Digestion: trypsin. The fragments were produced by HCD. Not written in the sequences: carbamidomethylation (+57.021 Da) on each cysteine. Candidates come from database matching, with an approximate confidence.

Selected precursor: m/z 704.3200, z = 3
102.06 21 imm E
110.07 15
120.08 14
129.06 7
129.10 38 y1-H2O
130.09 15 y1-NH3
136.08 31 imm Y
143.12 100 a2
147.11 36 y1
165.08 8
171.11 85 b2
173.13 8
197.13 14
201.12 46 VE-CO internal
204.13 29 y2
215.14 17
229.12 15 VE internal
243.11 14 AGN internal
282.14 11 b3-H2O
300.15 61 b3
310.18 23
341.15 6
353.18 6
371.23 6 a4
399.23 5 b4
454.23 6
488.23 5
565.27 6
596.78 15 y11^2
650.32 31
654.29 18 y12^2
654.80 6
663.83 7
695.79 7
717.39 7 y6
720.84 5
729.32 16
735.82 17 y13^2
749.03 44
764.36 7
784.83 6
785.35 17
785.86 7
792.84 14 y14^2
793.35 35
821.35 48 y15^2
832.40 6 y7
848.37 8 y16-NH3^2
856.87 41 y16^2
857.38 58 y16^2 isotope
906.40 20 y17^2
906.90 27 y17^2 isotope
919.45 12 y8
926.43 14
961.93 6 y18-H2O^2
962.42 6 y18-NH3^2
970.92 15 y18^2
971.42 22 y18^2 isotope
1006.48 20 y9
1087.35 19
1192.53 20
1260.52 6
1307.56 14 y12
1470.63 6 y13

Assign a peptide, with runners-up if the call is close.
AVEVAGNYDGESSDELRN(+0.98)GK, 99%

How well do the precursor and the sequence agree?
The theoretical value, m/z 704.3223, yields a relative error of -3.3 ppm.

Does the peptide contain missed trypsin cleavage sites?
Total missed: 1 (after R17).